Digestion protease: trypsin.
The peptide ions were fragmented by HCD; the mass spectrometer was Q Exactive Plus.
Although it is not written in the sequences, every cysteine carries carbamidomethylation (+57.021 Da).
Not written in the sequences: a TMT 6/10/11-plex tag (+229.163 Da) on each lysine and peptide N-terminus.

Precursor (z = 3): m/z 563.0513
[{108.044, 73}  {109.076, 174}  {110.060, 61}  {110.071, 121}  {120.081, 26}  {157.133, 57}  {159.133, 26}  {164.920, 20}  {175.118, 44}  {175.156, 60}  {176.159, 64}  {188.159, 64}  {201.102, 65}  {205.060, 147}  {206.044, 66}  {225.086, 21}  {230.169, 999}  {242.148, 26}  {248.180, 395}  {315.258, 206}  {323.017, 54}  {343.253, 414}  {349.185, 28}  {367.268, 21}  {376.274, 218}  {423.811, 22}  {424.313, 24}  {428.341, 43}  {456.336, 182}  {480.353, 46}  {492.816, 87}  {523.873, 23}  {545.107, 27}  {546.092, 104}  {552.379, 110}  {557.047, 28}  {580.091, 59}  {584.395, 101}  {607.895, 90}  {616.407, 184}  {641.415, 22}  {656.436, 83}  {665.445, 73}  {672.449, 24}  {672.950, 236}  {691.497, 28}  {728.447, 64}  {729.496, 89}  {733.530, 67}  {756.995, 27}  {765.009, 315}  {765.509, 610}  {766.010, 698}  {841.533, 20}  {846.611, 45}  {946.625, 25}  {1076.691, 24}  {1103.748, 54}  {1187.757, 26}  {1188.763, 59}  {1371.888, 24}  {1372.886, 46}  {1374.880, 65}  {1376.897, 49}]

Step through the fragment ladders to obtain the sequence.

The precursor appears at m/z 563.0513 with charge 3+; its neutral mass is 1686.132 Da.

y series read C-terminus first; origin at water plus a proton (19.018):
y1 376.274: +357.256 = K(+229.16)
y2 733.530: +357.256 = K(+229.16)
y3 846.611: +113.081 = L/I
y 1103.748: +257.137 = a gap (could be R + T, in either order)
Between the last y ion and the whole peptide (MH+): 583.39 = an unresolved gap

b-ion ladder, read starting at the N-terminus, from a single proton (1.007):
b1 343.253: +342.246 = L/I with the terminal +229.16
b2 456.336: +113.083 = L/I
b3 584.395: +128.059 = Q
b4 641.415: +57.020 = G
b5 728.447: +87.032 = S
b6 841.533: +113.086 = L/I
Mass difference, last b ion to MH+ minus H2O: 827.60 = an unresolved gap

Sequence matched: LIQGSILKK (theoretical mass 1686.138 Da). The ladders do not distinguish L from I.

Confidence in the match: almost certain
Fragment ions: 230.17 -> whole tag; 315.26 -> a(1); 343.25 -> b(1); 367.27 -> y(2)++; 376.27 -> y(1); 423.81 -> y(3)++; 428.34 -> a(2); 456.34 -> b(2); 480.35 -> y(4)++; 523.87 -> y(5)++; 552.38 -> y(6)++; 557.05 -> precursor-H2O+++; 584.40 -> b(3); 607.90 -> y(7)-NH3++; 616.41 -> y(7)++; 641.42 -> b(4); 656.44 -> b(8)++; 672.95 -> y(8)++; 728.45 -> b(5); 733.53 -> y(2); 841.53 -> b(6); 846.61 -> y(3); 1103.75 -> y(6)